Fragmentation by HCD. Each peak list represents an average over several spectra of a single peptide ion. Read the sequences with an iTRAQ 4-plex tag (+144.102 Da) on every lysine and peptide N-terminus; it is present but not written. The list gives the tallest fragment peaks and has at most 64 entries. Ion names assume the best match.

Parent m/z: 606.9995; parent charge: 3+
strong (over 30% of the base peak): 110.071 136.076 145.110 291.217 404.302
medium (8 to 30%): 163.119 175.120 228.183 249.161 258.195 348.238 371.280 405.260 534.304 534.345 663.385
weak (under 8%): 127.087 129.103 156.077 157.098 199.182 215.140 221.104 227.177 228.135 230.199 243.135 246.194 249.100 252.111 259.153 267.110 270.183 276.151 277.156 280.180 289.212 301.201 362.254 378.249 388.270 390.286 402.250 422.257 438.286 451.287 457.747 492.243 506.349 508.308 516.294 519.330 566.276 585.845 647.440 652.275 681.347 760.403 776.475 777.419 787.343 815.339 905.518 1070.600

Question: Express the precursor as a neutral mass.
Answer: First m/z − 1.00728, then × 3: 1817.977 Da.

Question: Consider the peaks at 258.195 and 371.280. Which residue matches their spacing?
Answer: The step is 113.085; leucine or isoleucine (L/I) has residue mass 113.084 and matches it.

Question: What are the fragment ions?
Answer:
m/z 291.22: y1 +K
m/z 404.30: y2 +I
m/z 519.33: y3 +D
m/z 663.39: y5 +GS
m/z 457.75: y7(2+) +HN
m/z 258.20: b1 +I
m/z 371.28: b2 +L
m/z 534.35: b3 +Y
m/z 776.48: b5 +IE
m/z 905.52: b6 +E
m/z 760.40: y6-17
m/z 230.20: a1
m/z 506.35: a3
m/z 215.14: internal IE-28
m/z 243.14: internal IE
m/z 249.10: internal EH-18
m/z 249.16: internal LY-28
m/z 252.11: internal HN
m/z 267.11: internal EH
m/z 277.16: internal LY
m/z 110.07: imm H
m/z 136.08: imm Y
m/z 145.11: whole tag

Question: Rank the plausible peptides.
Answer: {"ILYIEEHNGSDIK": "confident"}

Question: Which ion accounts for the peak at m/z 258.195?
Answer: m/z 258.195 = b1; the first residue (I), charge 1+.

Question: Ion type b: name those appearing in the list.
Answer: b1, b2, b3, b5 and b6.

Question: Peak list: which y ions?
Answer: y1, y2, y3, y5 and y7.